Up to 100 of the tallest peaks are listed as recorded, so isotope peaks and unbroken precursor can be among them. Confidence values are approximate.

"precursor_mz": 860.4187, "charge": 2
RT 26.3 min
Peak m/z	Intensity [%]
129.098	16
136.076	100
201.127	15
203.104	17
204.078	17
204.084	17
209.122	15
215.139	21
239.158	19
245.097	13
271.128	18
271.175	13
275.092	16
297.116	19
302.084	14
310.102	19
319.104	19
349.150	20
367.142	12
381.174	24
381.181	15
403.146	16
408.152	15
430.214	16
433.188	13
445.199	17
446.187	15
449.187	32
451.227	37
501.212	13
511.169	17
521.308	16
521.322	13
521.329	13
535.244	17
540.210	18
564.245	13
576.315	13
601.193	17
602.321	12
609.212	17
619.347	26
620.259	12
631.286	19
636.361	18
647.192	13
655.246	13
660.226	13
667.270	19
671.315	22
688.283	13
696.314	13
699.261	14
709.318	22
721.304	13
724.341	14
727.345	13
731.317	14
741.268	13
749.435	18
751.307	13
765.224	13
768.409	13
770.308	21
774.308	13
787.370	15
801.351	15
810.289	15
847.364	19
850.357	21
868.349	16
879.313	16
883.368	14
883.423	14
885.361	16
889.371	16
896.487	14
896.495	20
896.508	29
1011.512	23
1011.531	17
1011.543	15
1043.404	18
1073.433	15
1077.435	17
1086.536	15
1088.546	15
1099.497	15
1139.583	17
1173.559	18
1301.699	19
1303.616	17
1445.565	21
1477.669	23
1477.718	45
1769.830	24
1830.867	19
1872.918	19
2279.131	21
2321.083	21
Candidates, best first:
1. ELSSYEDFLDARFK (99%)
Chemical formula: C78H114N18O26 | Calculated monoisotopic mass: 1718.8152 Da | Precursor error: +4.5 ppm | Bonds covered: 8 of 13 | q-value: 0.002 | Source protein: Leucyl-cystinyl aminopeptidase (LNPEP, Q9UIQ6)
Assigned peaks: 136.076 = imm. Y, 215.139 = a2, 521.322 = y4, 619.347 = y5-NH3, 636.361 = y5, 709.318 = b6, 749.435 = y6, 787.370 = b13(2+), 896.495 = y7, 1011.531 = y8, 1303.616 = y10, 1477.718 = y12

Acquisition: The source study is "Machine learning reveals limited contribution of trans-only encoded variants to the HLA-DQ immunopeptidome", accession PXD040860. Sample organism: Homo sapiens. Experimental condition: run type: fraction series; strain: IHW09004; material: HLA-homozygous B lymphoblastoid cells; medium: RPMI with 15% fetal bovine serum and sodium pyruvate; extract: HLA-DQ-bound peptides (SPVL3 antibody affinity eluate); fraction: RP-HPLC fraction 23. No protease was added before measurement. Acquisition instrument: TripleTOF 5600.